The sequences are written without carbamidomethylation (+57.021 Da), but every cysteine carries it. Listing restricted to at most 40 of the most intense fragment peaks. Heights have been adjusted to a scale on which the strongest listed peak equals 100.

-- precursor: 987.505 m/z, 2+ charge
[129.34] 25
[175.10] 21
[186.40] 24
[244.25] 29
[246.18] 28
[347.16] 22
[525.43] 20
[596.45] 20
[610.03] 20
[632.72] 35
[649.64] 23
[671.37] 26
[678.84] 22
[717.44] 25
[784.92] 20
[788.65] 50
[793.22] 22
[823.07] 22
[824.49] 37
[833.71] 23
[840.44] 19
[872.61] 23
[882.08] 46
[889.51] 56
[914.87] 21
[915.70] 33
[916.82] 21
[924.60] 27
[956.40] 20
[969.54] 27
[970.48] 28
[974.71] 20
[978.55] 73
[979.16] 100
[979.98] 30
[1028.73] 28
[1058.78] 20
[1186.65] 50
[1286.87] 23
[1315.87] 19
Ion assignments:
ion	m/z
y1	175.10
y2	246.18
y8	788.65
b8	974.71
b10	1186.65
b11	1315.87
b8-H2O	956.40
p-H2O 2+	978.55
Possible peptides:
1) RTIQQISFPDEAAAAEAR, 90%
Calculated mass: 1972.9967 Da | Matched intensity: 23% | Bonds covered: 5 of 17 | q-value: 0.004

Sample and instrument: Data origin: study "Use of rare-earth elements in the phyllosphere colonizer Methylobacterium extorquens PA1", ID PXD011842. Sample organism: Methylorubrum extorquens PA1. Sample conditions: strain: PA1; material: bacterial cells. Digestion protease: trypsin. These are HCD spectra acquired on Orbitrap Fusion. MS2 resolution: low (0.5 m/z tolerance).